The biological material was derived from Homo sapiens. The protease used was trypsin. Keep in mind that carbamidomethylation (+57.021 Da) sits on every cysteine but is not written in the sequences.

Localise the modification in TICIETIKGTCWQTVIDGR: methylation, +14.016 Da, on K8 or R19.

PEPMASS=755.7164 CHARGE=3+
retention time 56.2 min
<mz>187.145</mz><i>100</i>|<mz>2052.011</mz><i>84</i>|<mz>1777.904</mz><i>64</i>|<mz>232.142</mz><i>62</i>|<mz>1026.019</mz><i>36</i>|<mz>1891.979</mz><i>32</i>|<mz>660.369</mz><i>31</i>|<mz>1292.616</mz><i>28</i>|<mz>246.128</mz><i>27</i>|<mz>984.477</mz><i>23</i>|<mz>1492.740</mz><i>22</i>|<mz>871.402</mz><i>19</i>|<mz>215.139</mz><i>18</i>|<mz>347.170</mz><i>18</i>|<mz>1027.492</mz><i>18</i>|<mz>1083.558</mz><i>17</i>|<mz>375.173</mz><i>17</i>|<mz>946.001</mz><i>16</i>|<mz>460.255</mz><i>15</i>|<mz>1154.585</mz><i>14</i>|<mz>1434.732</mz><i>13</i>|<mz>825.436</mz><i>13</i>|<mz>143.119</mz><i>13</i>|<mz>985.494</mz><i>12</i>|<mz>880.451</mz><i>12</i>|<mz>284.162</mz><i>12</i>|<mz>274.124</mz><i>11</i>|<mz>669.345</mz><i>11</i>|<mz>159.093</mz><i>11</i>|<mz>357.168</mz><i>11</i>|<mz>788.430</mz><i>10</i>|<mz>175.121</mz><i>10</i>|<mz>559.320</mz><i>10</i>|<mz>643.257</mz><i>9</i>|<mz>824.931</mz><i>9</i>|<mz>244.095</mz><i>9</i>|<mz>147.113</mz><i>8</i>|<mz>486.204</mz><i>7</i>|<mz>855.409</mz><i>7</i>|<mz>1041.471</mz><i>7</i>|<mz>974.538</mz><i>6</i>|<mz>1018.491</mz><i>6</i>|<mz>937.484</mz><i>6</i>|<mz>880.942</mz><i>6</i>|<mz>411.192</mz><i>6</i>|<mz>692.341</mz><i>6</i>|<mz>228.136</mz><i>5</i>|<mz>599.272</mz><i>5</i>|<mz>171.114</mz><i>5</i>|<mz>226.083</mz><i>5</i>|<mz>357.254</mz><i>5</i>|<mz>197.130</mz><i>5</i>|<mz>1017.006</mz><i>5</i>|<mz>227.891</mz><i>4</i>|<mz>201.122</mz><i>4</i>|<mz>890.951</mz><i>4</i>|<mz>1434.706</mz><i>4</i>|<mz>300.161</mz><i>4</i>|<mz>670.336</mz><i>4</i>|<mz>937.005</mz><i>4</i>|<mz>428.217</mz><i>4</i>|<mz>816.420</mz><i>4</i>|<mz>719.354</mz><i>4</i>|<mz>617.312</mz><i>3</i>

y2 at 232.142, y6 at 660.369 and y11 at 1292.616 can be matched with the modification on K8, but not with it on R19. The answer is K8, corresponding to TICIETIK[+14.0157]GTCWQTVIDGR.

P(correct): 0.90
Explained peaks: 175.12: y1; 232.14: y2; 347.17: y3; 460.26: y4; 559.32: y5; 660.37: y6; 788.43: y7; 1292.62: y11; 1434.71: y12; 824.93: y14++; 1777.90: y15; 946.00: y16++; 1026.02: y17++; 215.14: b2; 375.17: b3; 617.31: b5; 816.42: y14-NH3++; 880.45: y15-H2O++; 880.94: y15-NH3++; 937.01: y16-H2O++; 937.48: y16-NH3++; 1017.01: y17-H2O++; 197.13: b2-H2O; 357.17: b3-H2O; 187.15: a2; 246.13: int(IC-CO); 274.12: int(IC); 357.25: int(TIK[+14.0157]); 159.09: Imm-W; 825.44: y14++ isotope